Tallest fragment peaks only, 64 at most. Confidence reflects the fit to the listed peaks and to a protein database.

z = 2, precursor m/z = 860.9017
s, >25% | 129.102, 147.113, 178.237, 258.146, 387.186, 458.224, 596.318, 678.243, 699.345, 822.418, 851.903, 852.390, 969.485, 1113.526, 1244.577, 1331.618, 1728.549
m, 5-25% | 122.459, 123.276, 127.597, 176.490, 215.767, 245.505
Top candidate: RPENVPEFSGMSNEK
Probability: 0.99
Lower-ranked matches: none found
Modified residues: none; Monoisotopic mass: 1719.7886 Da; Precursor error: +0.1 ppm; Intensity explained: 63%; Bonds covered: 7 of 14; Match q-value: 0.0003; Precursor neutral mass: 1719.789 Da; Order not fixed by the main ion series: R1-V5, P6-E7, S9-G10, N13-E14
Marked peaks:
- 147.113: y1
- 596.318: b5
- 822.418: b7
- 969.485: b8
- 1113.526: b10
- 1244.577: b11
- 1331.618: b12
- 129.102: y1-H2O
- 258.146: y2-H2O
- 851.903: parent-H2O 2+
- 852.390: parent-NH3 2+

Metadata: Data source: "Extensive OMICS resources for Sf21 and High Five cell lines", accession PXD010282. Species listed for the study: Spodoptera frugiperda and Trichoplusia ni. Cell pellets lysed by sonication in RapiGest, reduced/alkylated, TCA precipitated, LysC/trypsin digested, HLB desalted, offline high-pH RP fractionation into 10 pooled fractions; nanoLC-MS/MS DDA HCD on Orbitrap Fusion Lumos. Conditions of this sample: strain: High Five; material: cells; extract: tryptic peptides, high pH reversed-phase prefractionated; method: MaxQuant Andromeda peak list, HCD FTMS. Digest: trypsin. Fragments with a clear isotope pattern were recalculated as singly charged ions.